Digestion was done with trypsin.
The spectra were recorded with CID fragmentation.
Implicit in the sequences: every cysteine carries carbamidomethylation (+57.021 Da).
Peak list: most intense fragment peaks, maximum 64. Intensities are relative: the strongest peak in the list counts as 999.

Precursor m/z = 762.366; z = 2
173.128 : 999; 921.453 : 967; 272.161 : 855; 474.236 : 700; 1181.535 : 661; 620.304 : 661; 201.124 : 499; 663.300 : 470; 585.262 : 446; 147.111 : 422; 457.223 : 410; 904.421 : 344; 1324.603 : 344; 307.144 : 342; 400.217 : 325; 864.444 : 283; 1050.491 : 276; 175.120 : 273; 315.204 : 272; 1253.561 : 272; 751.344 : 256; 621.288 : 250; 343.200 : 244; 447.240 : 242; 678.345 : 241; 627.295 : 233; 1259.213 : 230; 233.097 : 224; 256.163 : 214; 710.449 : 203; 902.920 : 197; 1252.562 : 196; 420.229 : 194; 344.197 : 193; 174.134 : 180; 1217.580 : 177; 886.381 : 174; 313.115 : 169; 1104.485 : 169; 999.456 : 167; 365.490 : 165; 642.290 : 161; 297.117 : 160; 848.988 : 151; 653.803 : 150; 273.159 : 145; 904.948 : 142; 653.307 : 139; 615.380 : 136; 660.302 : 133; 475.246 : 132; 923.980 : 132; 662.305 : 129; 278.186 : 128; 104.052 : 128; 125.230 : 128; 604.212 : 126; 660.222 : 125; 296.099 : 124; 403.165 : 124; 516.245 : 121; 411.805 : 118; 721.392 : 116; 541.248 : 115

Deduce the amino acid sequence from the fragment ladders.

The 2+ precursor at m/z 762.366 corresponds to a neutral mass of 1522.717 Da.

y ions in order from the C-terminus, measured from water plus a proton (19.018):
y1 147.111: +128.093 = K
y2 307.144: +160.033 = C(+57.02)
y3 420.229: +113.085 = L/I
y5 620.304: +200.075 = a gap that fits A + E (order open)
y6 751.344: +131.040 = M
y7 864.444: +113.100 = L/I
y8 921.453: +57.009 = G
y9 1050.491: +129.038 = E
y10 1181.535: +131.044 = M
y11 1252.562: +71.027 = A
Difference between MH+ and the last y ion: 271.16 = an unresolved gap

From a start of one proton (1.007), the b ions read from the N-terminal end:
b2 201.124: +200.117 = a gap that fits L/I + S, or T + V (order open)
b3 272.161: +71.037 = A
b4 343.200: +71.039 = A
b5 474.236: +131.036 = M
b ion 660.302: +186.066 = a gap that fits W, or A + D, or E + G (order open)
b ion 904.421: +244.119 = a gap that fits F + P, or L/I + M (order open)
b ion 1104.485: +200.064 = a gap that fits A + E (order open)
b ion 1217.580: +113.095 = L/I
MH+ less water exceeds the last b ion by 288.13, corresponding to a gap that fits C(+57.02) + K (order open)

From these steps alone: (200.117 Da)AAMEGLM(200.064 Da)LCK. L = Leu or Ile.

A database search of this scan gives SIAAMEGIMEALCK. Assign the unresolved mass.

The gap of 200.117 is SI, calculated 200.116.
The gap of 200.064 is EA, calculated 200.080.
Whole peptide: calculated 1522.719 Da, measured 1522.717.

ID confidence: high
Ions assigned:
a2	173.128
y8	921.453
b3	272.161
b5	474.236
y10	1181.535
y5	620.304
b2	201.124
b6-H2O	585.262
y1	147.111
b9	904.421
y2	307.144
y7	864.444
y9	1050.491
a4	315.204
y11 isotope	1253.561
y6	751.344
b4	343.200
internal IAA	256.163
y11	1252.562
y3	420.229
b12	1217.580
b11	1104.485
b7-H2O	642.290
y12-NH3++	653.803
y12-H2O++	653.307
b7	660.302
y12++	662.305
M immonium	104.052
internal AAME	403.165